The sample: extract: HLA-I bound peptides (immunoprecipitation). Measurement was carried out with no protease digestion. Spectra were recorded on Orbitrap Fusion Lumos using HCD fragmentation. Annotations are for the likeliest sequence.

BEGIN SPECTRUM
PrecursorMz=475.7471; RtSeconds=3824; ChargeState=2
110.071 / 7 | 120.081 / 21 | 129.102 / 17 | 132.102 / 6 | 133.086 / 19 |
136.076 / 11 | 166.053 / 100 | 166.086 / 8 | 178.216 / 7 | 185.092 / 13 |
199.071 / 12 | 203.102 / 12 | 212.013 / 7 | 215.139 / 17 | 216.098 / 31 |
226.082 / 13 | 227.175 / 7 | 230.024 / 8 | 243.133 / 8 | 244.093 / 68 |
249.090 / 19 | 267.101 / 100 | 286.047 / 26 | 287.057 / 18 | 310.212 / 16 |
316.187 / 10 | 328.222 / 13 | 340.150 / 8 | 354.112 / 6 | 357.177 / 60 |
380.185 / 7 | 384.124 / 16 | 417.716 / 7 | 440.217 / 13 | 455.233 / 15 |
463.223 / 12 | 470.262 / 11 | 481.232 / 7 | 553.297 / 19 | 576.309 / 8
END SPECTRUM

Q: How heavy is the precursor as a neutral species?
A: The m/z less the proton mass (1.00728), all multiplied by 2, is 949.480 Da.

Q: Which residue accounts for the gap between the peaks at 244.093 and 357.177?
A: The spacing of 113.084 matches leucine or isoleucine (L/I), whose residue mass is 113.084.

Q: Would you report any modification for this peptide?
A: Yes, the peptide bears oxidation on M8.

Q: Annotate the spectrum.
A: 166.053 [y1+ +M[Oxidation]]; 267.101 [y2+ +T]; 380.185 [y3+ +I]; 481.232 [y4+ +T]; 244.093 [b2+ +NE]; 357.177 [b3+ +L]; 470.262 [b4+ +I]; 203.102 [y2-CH4SO+]; 249.090 [y2-H2O+]; 316.187 [y3-CH4SO+]; 463.223 [y4-H2O+]; 576.309 [y5-H2O+]; 226.082 [b2-H2O+]; 340.150 [b3-NH3+]; 553.297 [b5-H2O+]; 216.098 [a2+]; 215.139 [IT internal]; 227.175 [LI internal]; 243.133 [EL internal]; 310.212 [LIT-H2O internal]; 328.222 [LIT internal]

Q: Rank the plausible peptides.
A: NELITITM[Oxidation] (99%)